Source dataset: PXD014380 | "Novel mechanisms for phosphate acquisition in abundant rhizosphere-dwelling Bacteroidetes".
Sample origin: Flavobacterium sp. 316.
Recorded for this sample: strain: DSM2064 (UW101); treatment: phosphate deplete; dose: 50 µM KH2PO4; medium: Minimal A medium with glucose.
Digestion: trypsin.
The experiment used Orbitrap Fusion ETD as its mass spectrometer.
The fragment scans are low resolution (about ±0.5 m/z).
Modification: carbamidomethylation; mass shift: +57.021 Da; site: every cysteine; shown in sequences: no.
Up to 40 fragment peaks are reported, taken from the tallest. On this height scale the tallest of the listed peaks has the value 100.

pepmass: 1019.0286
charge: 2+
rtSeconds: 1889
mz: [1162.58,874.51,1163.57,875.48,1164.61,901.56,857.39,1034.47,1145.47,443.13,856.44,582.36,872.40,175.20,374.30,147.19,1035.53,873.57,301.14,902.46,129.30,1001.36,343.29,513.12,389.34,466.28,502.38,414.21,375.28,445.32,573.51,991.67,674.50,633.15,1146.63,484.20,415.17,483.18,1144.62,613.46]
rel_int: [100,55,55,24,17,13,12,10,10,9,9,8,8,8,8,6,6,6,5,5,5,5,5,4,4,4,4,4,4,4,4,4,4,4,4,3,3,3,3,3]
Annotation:
147.19  y1 +K
872.40  y8
1163.57  y10 +QY
582.36  y10²⁺
445.32  b4
674.50  b6 +KT
874.51  b8 +SL
613.46  y6-NH3
1145.47  y10-H2O
856.44  b8-H2O
857.39  b8-NH3
873.57  y8 isotope
875.48  b8 isotope
1164.61  y10 isotope
Likeliest peptide: EIDSKTSLQYLEGNKSPK
Estimated probability: 0.90
Mods: none | Monoisotopic mass: 2036.0426 Da | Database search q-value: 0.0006 | Neutral mass: 2036.043 Da | Residues whose order the peaks leave open: E1-S4, K5-T6, S7-L8, Q9-Y10, L11-P17